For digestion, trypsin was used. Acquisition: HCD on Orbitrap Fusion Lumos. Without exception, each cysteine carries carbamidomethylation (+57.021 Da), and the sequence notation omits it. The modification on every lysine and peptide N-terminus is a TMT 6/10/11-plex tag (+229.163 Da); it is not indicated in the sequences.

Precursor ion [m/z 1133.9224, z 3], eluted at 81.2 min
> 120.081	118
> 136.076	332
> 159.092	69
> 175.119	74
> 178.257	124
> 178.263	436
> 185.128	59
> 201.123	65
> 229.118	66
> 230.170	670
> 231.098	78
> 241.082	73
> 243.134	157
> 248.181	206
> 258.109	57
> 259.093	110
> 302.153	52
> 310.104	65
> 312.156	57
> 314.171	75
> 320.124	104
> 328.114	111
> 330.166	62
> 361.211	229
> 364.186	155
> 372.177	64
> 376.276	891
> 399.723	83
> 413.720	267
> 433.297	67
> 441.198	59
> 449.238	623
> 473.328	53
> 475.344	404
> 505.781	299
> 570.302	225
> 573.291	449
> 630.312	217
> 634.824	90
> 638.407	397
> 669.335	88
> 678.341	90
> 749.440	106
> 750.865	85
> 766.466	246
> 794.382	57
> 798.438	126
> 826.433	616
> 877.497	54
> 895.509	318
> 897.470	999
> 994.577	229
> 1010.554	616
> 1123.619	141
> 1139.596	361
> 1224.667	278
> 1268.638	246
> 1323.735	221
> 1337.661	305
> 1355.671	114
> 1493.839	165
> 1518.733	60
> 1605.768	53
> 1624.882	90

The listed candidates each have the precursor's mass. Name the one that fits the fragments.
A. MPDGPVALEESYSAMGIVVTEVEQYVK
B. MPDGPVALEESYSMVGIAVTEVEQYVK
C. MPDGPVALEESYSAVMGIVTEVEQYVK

(C)
Count of matched b and y ions: 20 for A, 20 for B and 22 for C.

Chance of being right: 0.99
Peaks accounted for:
897.470,b7
376.276,y1
230.170,intact tag
826.433,b6
1010.554,b8
573.291,b3
475.344,y2
638.407,y3
1139.596,b9
136.076,immonium Y
895.509,y5
1337.661,b11-H2O
1224.667,y8
1268.638,b10
766.466,y4
994.577,y6
361.211,b1
1323.735,y9
630.312,b4
1493.839,y11
243.134,internal LE
1123.619,y7
798.438,a6
1355.671,b11
259.093,internal EE
749.440,y4-NH3
1624.882,y12
231.098,internal TE
314.171,internal ALE
241.082,internal EE-H2O
229.118,internal EV
201.123,internal VT
372.177,internal LEE
330.166,internal VTE
1518.733,b12
185.128,internal AL
312.156,internal VTE-H2O
258.109,internal EQ
877.497,y5-H2O
1605.768,b13
302.153,internal AVM